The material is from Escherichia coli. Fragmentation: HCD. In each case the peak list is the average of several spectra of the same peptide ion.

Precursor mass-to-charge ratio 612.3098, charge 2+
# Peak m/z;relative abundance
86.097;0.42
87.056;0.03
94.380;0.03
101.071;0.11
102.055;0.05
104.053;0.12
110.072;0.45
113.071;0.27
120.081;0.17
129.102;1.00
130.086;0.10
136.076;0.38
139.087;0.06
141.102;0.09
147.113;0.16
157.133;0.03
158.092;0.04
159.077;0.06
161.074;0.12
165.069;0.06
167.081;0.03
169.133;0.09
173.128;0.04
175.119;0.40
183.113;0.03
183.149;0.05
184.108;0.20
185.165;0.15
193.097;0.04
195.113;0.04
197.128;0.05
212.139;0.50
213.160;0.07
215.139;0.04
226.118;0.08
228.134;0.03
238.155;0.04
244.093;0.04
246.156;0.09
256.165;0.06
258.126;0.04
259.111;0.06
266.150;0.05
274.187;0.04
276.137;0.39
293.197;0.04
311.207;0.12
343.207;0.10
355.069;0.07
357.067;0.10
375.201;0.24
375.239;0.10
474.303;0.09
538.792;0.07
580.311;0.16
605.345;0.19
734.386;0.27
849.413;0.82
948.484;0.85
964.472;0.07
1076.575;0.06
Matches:
1. M[+15.9949]KVDEMVTVR | 99%
Formula: C50H90N14O17S2
Calculated monoisotopic mass: 1222.6050 Da
Intensity explained: 36%
Taxon: Escherichia coli
Order taken from the database: V3-D4
Peaks accounted for:
y8+: 948.484
b2-CH4SO+: 212.139
y1+: 175.119
b2+: 276.137
y6+: 734.386
y5+: 605.345
precursor-CH4SO++: 580.311
b3-CH4SO+: 311.207
imm M: 104.053
y3+: 375.239
y4+: 474.303
y9++: 538.792
b2-NH3+: 259.111
y9+: 1076.575
imm E: 102.055
b2-H2O+: 258.126
y1-NH3+: 158.092
y2+: 274.187